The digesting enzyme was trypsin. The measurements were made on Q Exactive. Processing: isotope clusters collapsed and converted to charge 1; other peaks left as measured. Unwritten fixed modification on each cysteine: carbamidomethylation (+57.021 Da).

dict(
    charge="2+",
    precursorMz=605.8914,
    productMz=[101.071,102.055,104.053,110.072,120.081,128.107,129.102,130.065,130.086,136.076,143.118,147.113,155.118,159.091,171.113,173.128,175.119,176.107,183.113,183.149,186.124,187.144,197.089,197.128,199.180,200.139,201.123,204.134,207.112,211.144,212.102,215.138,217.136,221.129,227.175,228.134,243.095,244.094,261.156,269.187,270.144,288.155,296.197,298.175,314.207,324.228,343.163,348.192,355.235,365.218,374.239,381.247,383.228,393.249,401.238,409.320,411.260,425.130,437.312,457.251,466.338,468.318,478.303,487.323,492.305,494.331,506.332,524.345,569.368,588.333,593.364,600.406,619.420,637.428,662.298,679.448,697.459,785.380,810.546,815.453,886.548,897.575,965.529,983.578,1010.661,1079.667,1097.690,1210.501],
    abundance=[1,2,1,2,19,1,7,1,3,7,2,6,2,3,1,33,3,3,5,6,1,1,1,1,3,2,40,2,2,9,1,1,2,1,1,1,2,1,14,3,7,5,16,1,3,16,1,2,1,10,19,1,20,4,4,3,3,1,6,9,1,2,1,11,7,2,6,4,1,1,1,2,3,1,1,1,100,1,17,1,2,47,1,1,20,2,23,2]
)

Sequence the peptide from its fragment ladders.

Precursor: m/z 605.8914; charge: 2+; neutral mass: 1209.768 Da.

y series (read from the C-terminus; start 19.018, water plus a proton):
y1 147.113: +128.095 = K
y2 204.134: +57.021 = G
y3 261.156: +57.022 = G
y4 374.239: +113.083 = L/I
y5 487.323: +113.084 = L/I
y6 600.406: +113.083 = L/I
y7 697.459: +97.053 = P
y8 810.546: +113.087 = L/I
y9 897.575: +87.029 = S
y10 1010.661: +113.086 = L/I
y11 1097.690: +87.029 = S
From the final y ion to the full peptide (MH+): 113.09 = L/I

b ladder, starting at 1.007 for a proton, read from the N-terminus:
b2 201.123: +200.116 = maybe L/I + S, or T + V; order not shown
b3 314.207: +113.084 = L/I
b4 401.238: +87.031 = S

ISISLPLLLGGK, calculated mass 1209.770 Da, is the peptide that was matched. The masses do not tell L from I, so that choice is not read from the ladders.

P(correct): 99%
Fragment matches: y(1)-18 129.102 | y(1)-17 130.086 | int(LG-28) 143.118 | y(1) 147.113 | int(LG) 171.113 | a(2) 173.128 | b(2)-18 183.113 | int(LP-28) 183.149 | y(2)-18 186.124 | int(LL-28) 199.180 | b(2) 201.123 | y(2) 204.134 | int(LP) 211.144 | int(LL) 227.175 | int(LGG) 228.134 | y(3) 261.156 | int(SIS-18) 270.144 | int(SIS) 288.155 | b(3)-18 296.197 | int(SLP) 298.175 | b(3) 314.207 | int(LPL) 324.228 | y(4) 374.239 | b(4)-18 383.228 | b(4) 401.238 | int(ISLP) 411.260 | int(LPLL) 437.312 | y(5) 487.323 | int(PLLLG) 494.331 | b(6)-18 593.364 | y(6) 600.406 | y(7) 697.459 | y(8) 810.546 | y(9) 897.575 | y(10) 1010.661 | y(11) 1097.690